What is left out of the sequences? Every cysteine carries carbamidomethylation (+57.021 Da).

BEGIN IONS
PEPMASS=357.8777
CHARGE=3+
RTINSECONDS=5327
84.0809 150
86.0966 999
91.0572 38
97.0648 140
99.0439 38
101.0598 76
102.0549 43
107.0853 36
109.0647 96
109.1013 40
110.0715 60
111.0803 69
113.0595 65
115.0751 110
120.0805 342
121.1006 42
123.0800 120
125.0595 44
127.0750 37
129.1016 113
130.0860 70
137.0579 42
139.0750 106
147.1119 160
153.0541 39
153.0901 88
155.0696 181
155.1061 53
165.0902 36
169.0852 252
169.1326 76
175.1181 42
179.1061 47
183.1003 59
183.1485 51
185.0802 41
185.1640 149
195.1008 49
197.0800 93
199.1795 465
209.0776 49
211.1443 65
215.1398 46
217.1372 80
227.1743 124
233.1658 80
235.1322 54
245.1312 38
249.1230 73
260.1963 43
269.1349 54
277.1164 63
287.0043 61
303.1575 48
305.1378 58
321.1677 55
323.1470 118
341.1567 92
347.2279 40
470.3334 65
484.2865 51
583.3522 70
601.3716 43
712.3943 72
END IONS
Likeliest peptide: VLFEVHSLK
Estimated confidence: 99%
PTMs: none
Molecular formula: C51H82N12O13
Monoisotopic mass: 1070.6124 Da
Precursor error: -1.1 ppm
Explained intensity: 37%
Bond coverage: 6 of 8
From protein: Nuclear receptor-binding protein 2 (Nrbp2, Q91V36)
Observed mass: 1070.611 Da
Fragment annotation:
86.10  imm L/I
120.08  imm F
147.11  y1
84.08  imm K-NH3
185.16  a2
129.10  y1-H2O
712.39  y6
130.09  y1-NH3
583.35  y5
110.07  imm H
484.29  y4
260.20  y2
102.05  imm E
347.23  y3

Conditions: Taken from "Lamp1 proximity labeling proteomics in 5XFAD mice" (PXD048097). The sample derives from Mus musculus. Conditions of this sample: treatment: proximity labeling with Lamp1 bait. Proteins were cut into peptides with trypsin. Acquired on Q Exactive with HCD.